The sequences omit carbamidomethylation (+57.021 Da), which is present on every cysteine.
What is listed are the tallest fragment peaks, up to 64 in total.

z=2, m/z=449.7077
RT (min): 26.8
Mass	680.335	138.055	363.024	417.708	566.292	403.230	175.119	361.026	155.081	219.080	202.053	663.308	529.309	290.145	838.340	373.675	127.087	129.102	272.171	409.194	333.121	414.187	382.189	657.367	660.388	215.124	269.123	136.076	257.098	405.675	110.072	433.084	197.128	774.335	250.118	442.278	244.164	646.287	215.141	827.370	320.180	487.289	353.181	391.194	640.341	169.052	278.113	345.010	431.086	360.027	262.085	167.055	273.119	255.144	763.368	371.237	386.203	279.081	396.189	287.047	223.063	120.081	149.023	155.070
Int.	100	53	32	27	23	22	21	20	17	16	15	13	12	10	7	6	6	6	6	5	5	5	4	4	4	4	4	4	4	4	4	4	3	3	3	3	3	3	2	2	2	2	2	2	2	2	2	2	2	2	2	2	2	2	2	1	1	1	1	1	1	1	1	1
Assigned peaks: 175.119 (y1) | 290.145 (y2) | 403.230 (y3) | 566.292 (y4) | 680.335 (y5) | 827.370 (y6) | 414.187 (y6(2+)) | 219.080 (b2) | 333.121 (b3) | 273.119 (y2-17) | 386.203 (y3-17) | 663.308 (y5-17) | 763.368 (y6-64) | 382.189 (y6-64(2+)) | 405.675 (y6-17(2+)) | 155.081 (b2-64) | 269.123 (b3-64) | 417.708 (prec-64(2+)) | 250.118 (internal NY-28) | 262.085 (internal M[Oxidation]N) | 278.113 (internal NY) | 391.194 (internal NYL) | 136.076 (Y immonium)
Leading candidate: AM[Oxidation]NYLDR (prob. 0.99)
PTMs: oxidation on M2 | Precursor neutral mass: 897.401 Da

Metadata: The sample under study is from Homo sapiens. Fragmented by HCD.